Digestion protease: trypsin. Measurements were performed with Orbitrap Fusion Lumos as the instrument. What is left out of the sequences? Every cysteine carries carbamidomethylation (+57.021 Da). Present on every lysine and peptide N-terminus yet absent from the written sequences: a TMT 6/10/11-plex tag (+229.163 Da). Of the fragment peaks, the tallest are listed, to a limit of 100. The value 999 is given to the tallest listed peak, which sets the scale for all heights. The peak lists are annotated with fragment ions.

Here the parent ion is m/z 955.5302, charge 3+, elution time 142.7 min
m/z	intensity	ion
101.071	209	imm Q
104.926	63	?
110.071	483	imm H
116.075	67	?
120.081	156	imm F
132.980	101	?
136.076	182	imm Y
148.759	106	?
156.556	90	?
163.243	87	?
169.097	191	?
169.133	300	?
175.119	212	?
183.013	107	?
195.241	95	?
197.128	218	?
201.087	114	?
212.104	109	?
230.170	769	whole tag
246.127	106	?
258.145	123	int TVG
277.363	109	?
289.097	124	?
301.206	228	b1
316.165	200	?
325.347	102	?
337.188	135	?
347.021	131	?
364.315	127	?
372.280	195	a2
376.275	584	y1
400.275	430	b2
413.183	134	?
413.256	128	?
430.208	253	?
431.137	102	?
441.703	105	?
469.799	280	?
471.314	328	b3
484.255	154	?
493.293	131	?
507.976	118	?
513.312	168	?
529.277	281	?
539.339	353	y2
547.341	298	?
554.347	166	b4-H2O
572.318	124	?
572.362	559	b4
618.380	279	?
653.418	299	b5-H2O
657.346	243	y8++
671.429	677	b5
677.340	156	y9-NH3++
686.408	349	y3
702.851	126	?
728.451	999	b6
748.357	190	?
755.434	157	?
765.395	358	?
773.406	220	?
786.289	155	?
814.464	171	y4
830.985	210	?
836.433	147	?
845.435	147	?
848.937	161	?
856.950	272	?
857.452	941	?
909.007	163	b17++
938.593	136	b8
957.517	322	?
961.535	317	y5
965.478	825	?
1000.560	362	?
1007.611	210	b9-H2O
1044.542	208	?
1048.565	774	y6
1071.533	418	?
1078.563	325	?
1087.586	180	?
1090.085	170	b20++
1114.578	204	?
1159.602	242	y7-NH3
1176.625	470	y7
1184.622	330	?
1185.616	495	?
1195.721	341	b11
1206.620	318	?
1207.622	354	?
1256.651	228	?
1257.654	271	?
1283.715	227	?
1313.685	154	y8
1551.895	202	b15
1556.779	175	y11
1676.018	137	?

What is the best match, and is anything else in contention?
AVATVGPISVAIDAGHQSFQFYK, probability 0.99

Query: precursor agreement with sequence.
The calculated value is m/z 955.5285, and the resulting error is +1.7 ppm.